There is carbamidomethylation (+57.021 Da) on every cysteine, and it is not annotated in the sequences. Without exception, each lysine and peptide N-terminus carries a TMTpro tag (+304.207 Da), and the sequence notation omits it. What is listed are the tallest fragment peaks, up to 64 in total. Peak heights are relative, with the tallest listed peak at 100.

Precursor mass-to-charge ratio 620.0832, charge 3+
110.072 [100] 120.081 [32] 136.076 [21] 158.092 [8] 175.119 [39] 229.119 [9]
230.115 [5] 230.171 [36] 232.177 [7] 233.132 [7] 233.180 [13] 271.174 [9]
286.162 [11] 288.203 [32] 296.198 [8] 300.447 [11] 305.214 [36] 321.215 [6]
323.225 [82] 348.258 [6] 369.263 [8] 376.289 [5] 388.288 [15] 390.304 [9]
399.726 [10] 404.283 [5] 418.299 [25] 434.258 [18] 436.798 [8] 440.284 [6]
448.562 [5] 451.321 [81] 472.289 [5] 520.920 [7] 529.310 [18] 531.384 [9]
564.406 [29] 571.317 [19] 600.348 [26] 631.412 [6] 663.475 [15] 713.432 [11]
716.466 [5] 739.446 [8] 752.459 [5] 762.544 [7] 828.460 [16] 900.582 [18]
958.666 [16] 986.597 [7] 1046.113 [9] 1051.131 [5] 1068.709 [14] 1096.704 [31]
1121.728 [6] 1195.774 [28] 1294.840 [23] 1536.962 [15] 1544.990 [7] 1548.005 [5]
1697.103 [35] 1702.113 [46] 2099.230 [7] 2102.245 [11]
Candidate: KYPVVVIK
Match probability: 99%
Calculated monoisotopic mass: 1857.2273 Da; Share of listed intensity explained: 30%; Bond coverage: 6 of 7; Protein match: Carbohydrate sulfotransferase 7 (CHST7, Q9NS84); Residues: 243-250; Neutral mass: 1857.228 Da; Order not shown by the fragments: P3-V4
Assignments:
451.32	y1
305.21	tag ion
1096.70	b4
564.41	y2
1195.77	b5
1294.84	b6
136.08	imm(Y)
900.58	b2
958.67	y6
663.48	y3
1068.71	a4
369.26	b1++
296.20	internal PVV
762.54	y4
1121.73	y7

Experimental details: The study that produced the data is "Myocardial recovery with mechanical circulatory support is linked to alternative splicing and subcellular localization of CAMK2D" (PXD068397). Sample source (organism): Homo sapiens. Heart tissue reduced/alkylated (TCEP, chloroacetamide), SP3 Lys-C/trypsin digestion, TiO2 then Fe-NTA phosphopeptide enrichment, TMTpro labelling, high-pH reversed-phase fractionation into 12 fractions, nanoLC C18 on Q Exactive HF-X, DDA top15 HCD. Digested with trypsin. Run on Q Exactive HF-X. Charge deconvolution was applied to those fragments whose charge was readable.